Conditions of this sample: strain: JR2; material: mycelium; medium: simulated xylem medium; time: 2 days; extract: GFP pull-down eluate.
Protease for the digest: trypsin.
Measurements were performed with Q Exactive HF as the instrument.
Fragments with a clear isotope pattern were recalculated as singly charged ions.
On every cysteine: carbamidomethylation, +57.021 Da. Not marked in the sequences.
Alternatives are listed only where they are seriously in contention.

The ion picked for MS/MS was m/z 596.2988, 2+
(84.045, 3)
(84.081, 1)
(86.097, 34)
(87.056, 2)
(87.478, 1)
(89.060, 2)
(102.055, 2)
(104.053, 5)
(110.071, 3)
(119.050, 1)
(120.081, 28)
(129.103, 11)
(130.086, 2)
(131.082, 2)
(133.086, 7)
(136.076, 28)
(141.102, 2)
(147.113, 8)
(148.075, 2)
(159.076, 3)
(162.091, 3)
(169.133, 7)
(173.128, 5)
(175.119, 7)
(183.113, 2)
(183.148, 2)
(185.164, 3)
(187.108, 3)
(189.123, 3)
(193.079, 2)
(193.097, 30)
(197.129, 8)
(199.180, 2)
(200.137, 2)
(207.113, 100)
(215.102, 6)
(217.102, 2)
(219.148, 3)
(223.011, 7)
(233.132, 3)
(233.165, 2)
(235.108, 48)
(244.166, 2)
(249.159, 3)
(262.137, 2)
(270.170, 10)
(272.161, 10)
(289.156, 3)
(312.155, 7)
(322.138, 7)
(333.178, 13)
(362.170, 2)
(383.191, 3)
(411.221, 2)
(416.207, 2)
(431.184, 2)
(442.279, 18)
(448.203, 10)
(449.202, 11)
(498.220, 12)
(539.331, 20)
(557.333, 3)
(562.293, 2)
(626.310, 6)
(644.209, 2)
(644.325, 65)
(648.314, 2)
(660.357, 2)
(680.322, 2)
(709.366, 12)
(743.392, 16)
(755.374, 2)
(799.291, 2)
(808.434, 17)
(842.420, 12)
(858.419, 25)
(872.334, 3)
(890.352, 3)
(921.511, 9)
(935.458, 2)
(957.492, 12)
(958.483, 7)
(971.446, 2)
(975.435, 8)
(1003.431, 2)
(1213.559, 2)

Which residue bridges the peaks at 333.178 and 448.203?
The match is aspartate (D): gap 115.025, residue mass 115.027.

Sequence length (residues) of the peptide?
Number of residues: 11.

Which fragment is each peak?
147.11 (y1), 262.14 (y2), 333.18 (y3), 448.20 (y4), 644.33 (y6), 743.39 (y7), 858.42 (y8), 957.49 (y9), 235.11 (b2), 449.20 (b4), 129.10 (y1-H2O), 130.09 (y1-NH3), 626.31 (y6-H2O), 207.11 (a2), 169.13 (VP-CO internal), 187.11 (VD-CO internal), 197.13 (VP internal), 215.10 (VD internal), 312.16 (DVP internal), 362.17 (FVD internal), 383.19 (PVDA internal), 411.22 (VDVP internal), 498.22 (PVDAD internal), 84.08 (imm. K-NH3), 120.08 (imm. F)

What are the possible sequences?
SFVDVPVDADK (very high)

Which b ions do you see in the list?
b2 and b4.

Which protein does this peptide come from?
Glycolipid transfer protein domain-containing protein (BJF96_g5404, A0A2J8CS32), residues 19 to 29.

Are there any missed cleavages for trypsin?
Missed cleavages: none.